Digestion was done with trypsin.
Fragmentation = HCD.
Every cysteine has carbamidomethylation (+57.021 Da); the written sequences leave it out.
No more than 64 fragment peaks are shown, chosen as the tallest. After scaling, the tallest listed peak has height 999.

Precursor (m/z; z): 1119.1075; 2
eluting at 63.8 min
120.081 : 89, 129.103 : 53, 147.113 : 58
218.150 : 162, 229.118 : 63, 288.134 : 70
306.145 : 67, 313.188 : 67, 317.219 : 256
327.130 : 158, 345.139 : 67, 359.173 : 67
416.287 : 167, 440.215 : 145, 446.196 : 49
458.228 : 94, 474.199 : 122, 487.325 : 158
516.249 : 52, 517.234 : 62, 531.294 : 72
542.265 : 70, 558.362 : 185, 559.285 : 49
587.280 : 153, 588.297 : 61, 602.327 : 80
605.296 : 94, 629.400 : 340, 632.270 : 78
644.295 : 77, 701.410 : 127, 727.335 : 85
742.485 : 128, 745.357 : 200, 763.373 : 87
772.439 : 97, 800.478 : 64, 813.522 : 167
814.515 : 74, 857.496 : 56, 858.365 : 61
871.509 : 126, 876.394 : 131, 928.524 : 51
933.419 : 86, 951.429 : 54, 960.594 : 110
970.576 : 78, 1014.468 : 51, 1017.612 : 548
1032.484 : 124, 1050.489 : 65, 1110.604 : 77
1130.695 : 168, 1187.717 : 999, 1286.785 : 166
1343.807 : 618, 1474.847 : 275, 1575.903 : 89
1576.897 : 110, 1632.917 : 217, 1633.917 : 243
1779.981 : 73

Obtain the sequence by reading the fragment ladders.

Precursor record: m/z 1119.1075 | charge 2+ | neutral mass 2236.200 Da.

y-ion series, C-terminus onward, starting at 19.018 (water plus a proton):
y1 147.113: +128.095 = K
y2 218.150: +71.037 = A
y3 317.219: +99.069 = V
y4 416.287: +99.068 = V
y5 487.325: +71.038 = A
y6 558.362: +71.037 = A
y7 629.400: +71.038 = A
y8 742.485: +113.085 = L/I
y9 813.522: +71.037 = A
y10 960.594: +147.072 = F
y11 1017.612: +57.018 = G
y12 1130.695: +113.083 = L/I
y13 1187.717: +57.022 = G
y14 1286.785: +99.068 = V
y15 1343.807: +57.022 = G
y16 1474.847: +131.040 = M
y17 1575.903: +101.056 = T
y18 1632.917: +57.014 = G
y19 1779.981: +147.064 = F
Beyond the last y ion, up to the whole peptide (MH+): 457.23 = residues left unassigned

b series read N-terminus first; origin at a proton (1.007):
b2 229.118: +228.111 = a mass that would fit D + L/I, or E + V, or M + P
b? 458.228: +229.110 = a mass that would fit Q + T
b? 605.296: +147.068 = F
b? 951.429: +346.133 = residues left unassigned
b? 1050.489: +99.060 = V

These singly charged ions give only part of the sequence: [228.111 Da][229.110 Da]FGTMGVGLGFALAAAVVAK. Mass does not tell L from I, so L stands for either.

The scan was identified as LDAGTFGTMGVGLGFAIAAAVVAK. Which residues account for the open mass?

The gap of 228.111 is LD, calculated 228.111.
The gap of 229.110 is AGT, calculated 229.106.
Its calculated mass is 2236.193 Da, and the precursor gives 2236.200.

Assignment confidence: 99%
Peak labels:
147.11  y1
218.15  y2
317.22  y3
416.29  y4
487.33  y5
558.36  y6
629.40  y7
742.49  y8
813.52  y9
960.59  y10
1017.61  y11
1130.70  y12
1187.72  y13
1286.79  y14
1343.81  y15
1474.85  y16
1575.90  y17
1632.92  y18
1779.98  y19
229.12  b2
458.23  b5
605.30  b6
951.43  b10
1050.49  b11
129.10  y1-H2O
440.22  b5-H2O
587.28  b6-H2O
745.36  b8-H2O
876.39  b9-H2O
933.42  b10-H2O
1032.48  b11-H2O
288.13  internal GTF-H2O
306.15  internal GTF
313.19  internal AAAV
345.14  internal DAGT
120.08  Imm-F
1576.90  y17 M+1
1633.92  y18 M+1